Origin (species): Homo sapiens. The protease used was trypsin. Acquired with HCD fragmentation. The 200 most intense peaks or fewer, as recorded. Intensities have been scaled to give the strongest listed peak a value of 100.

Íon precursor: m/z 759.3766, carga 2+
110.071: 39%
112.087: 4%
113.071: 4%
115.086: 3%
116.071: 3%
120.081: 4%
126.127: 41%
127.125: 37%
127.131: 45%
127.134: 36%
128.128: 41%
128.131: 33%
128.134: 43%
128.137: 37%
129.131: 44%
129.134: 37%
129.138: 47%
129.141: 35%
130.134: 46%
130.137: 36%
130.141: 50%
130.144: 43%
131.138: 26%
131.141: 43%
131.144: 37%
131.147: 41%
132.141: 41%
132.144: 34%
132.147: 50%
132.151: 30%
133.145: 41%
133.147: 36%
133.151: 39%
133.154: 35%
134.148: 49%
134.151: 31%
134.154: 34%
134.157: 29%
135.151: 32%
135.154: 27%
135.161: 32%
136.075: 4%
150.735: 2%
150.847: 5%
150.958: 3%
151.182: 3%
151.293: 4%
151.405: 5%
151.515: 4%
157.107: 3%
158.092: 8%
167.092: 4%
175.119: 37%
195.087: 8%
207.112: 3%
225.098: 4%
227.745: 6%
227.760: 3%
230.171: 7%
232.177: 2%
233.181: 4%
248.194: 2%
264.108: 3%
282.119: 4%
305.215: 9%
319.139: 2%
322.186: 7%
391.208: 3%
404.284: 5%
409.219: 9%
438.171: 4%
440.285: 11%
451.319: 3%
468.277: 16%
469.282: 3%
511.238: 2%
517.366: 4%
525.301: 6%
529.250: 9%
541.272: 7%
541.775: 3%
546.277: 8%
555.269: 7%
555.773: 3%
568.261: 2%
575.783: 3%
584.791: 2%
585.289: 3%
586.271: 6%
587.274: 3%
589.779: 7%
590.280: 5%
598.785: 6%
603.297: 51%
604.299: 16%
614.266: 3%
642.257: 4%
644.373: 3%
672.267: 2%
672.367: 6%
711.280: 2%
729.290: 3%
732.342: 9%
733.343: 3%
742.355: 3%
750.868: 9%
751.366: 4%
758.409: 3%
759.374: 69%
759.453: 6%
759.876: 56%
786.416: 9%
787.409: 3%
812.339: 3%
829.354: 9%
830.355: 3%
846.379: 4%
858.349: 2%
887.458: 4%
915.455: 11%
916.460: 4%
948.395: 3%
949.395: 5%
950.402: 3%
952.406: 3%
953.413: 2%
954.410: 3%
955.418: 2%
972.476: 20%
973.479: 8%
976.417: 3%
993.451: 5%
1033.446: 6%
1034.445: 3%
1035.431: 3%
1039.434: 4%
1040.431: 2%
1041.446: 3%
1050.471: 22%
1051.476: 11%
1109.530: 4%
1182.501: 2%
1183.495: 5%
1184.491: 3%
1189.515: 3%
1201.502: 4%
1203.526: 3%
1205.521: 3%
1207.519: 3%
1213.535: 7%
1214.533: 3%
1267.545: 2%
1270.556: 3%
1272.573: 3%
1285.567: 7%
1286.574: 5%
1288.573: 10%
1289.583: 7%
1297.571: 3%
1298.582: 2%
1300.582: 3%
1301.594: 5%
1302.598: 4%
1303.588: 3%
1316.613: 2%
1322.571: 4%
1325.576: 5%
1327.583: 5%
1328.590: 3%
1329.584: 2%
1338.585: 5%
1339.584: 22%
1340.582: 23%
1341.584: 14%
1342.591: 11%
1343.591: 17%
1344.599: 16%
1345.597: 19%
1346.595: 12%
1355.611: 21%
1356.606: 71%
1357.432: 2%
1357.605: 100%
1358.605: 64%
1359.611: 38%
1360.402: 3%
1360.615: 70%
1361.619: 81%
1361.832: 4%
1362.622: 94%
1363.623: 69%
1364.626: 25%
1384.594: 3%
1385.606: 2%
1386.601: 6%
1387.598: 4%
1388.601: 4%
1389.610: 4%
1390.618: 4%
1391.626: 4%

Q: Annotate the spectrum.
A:
m/z 110.071: Imm-H
m/z 112.087: Imm-R-NH3
m/z 120.081: Imm-F
m/z 126.127: reporter ion
m/z 127.125: reporter ion
m/z 127.131: reporter ion
m/z 127.134: reporter ion
m/z 128.128: reporter ion
m/z 128.131: reporter ion
m/z 128.134: reporter ion
m/z 128.137: reporter ion
m/z 129.131: reporter ion
m/z 129.134: reporter ion
m/z 129.138: reporter ion
m/z 129.141: reporter ion
m/z 130.134: reporter ion
m/z 130.137: reporter ion
m/z 130.141: reporter ion
m/z 130.144: reporter ion
m/z 131.138: reporter ion
m/z 131.141: reporter ion
m/z 131.144: reporter ion
m/z 131.147: reporter ion
m/z 132.141: reporter ion
m/z 132.144: reporter ion
m/z 132.147: reporter ion
m/z 132.151: reporter ion
m/z 133.145: reporter ion
m/z 133.147: reporter ion
m/z 133.151: reporter ion
m/z 133.154: reporter ion
m/z 134.148: reporter ion
m/z 134.151: reporter ion
m/z 134.154: reporter ion
m/z 134.157: reporter ion
m/z 135.151: reporter ion
m/z 135.154: reporter ion
m/z 135.161: reporter ion
m/z 136.075: Imm-Y
m/z 157.107: y1-H2O+
m/z 158.092: y1-NH3+
m/z 175.119: y1+
m/z 264.108: int. GHS-H2O
m/z 282.119: int. GHS
m/z 305.215: cleaved tag
m/z 319.139: int. GFN
m/z 322.186: y2+
m/z 391.208: y3-H2O+
m/z 409.219: y3+
m/z 438.171: int. NEGH
m/z 440.285: a1+
m/z 468.277: b1+
m/z 469.282: b1+ 13C
m/z 525.301: b2+
m/z 529.250: y4-NH3+
m/z 546.277: y4+
m/z 555.269: b7++
m/z 555.773: b7++ 13C
m/z 585.289: y5-H2O+
m/z 586.271: y5-NH3+
m/z 587.274: y5-NH3+ 13C
m/z 589.779: b8-H2O++
m/z 590.280: b8-H2O++ 13C
m/z 598.785: b8++
m/z 603.297: y5+
m/z 604.299: y5+ 13C
m/z 644.373: a3+
m/z 672.367: b3+
m/z 732.342: y6+
m/z 733.343: y6+ 13C
m/z 750.868: precursor-NH3++
m/z 751.366: precursor-NH3++ 13C
m/z 758.409: a4+
m/z 759.374: precursor++
m/z 759.876: precursor++ 13C
m/z 786.416: b4+
m/z 829.354: y7-NH3+
m/z 830.355: y7-NH3+ 13C
m/z 846.379: y7+
m/z 887.458: a5+
m/z 915.455: b5+
m/z 916.460: b5+ 13C
m/z 972.476: b6+
m/z 973.479: b6+ 13C
m/z 976.417: y8-NH3+
m/z 993.451: y8+
m/z 1033.446: y9-NH3+
m/z 1034.445: y9-NH3+ 13C
m/z 1050.471: y9+
m/z 1051.476: y9+ 13C
m/z 1109.530: b7+

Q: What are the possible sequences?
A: (+304.21)-YGFNEGHSFR
Confidence: almost certain, 99%

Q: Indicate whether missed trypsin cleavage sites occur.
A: There are none.

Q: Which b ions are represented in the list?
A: b1, b2, b3, b4, b5, b6, b7 and b8.